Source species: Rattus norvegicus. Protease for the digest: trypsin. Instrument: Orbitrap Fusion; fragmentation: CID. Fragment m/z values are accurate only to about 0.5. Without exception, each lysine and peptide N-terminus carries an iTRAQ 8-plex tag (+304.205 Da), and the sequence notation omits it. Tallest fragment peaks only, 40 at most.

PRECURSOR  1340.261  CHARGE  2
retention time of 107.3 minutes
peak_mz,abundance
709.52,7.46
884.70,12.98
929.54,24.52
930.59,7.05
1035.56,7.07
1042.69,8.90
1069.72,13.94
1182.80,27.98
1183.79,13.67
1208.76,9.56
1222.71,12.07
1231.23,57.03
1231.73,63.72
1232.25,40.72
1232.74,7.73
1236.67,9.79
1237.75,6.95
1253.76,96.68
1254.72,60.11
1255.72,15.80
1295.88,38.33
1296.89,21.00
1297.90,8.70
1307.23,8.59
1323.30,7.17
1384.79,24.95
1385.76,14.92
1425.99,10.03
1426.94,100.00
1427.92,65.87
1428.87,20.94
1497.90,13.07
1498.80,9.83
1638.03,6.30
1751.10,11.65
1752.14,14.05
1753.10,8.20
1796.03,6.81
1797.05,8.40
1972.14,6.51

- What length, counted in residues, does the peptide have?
  Its length is 16 residues.

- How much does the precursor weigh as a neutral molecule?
  M = (m/z − 1.00728) × 2 = 2678.507 Da.

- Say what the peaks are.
  709.52 -> y4+, 929.54 -> y6+, 1042.69 -> y7+, 1253.76 -> y9+, 1384.79 -> y10+, 1497.90 -> y11+, 1796.03 -> y14+, 884.70 -> b2+, 1069.72 -> b4+, 1182.80 -> b5+, 1295.88 -> b6+, 1426.94 -> b7+, 1638.03 -> b9+, 1751.10 -> b10+, 1236.67 -> y9-NH3+, 930.59 -> y6+ isotope, 1183.79 -> b5+ isotope, 1237.75 -> y9-NH3+ isotope, 1254.72 -> y9+ isotope, 1296.89 -> b6+ isotope, 1385.76 -> y10+ isotope, 1427.92 -> b7+ isotope, 1498.80 -> y11+ isotope, 1752.14 -> b10+ isotope, 1797.05 -> y14+ isotope

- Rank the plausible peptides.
  FKGQILMPNIGYGSNK (confident)

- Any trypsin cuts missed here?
  1, on the C-terminal side of K2.

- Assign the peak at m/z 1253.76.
  The m/z 1253.76 peak is y9+, meaning the last 9 residues (PNIGYGSNK), charge 1+.

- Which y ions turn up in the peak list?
  y4, y6, y7, y9, y10, y11 and y14.